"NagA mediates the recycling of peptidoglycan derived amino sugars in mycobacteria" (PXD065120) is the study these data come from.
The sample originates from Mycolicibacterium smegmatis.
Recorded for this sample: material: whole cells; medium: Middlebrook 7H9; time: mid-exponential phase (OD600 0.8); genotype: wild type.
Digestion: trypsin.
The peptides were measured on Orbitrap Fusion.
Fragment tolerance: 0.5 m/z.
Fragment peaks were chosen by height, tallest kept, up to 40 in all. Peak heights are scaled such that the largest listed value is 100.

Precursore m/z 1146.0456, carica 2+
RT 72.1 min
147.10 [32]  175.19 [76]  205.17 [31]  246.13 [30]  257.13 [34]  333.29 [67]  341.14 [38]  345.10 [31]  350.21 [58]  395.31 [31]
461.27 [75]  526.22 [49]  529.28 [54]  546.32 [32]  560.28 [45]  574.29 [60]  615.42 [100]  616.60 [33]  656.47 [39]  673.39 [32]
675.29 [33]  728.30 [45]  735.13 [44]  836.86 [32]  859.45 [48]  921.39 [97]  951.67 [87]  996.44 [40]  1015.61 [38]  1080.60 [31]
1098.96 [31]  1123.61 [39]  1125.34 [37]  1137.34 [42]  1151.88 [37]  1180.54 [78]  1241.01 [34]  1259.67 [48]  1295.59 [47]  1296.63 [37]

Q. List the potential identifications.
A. FGQQIVVSHDGGDYLNWEAR (confidence 99%)

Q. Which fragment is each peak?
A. 175.19 is y1 | 205.17 is b2 | 246.13 is y2 | 333.29 is b3 | 461.27 is b4 | 546.32 is a5 | 574.29 is b5 | 673.39 is b6 | 675.29 is y5 | 859.45 is b8 | 996.44 is b9 | 1123.61 is y9 | 1137.34 is p-H2O 2+ | 1180.54 is y10 | 1295.59 is y11 | 1296.63 is y11 iso1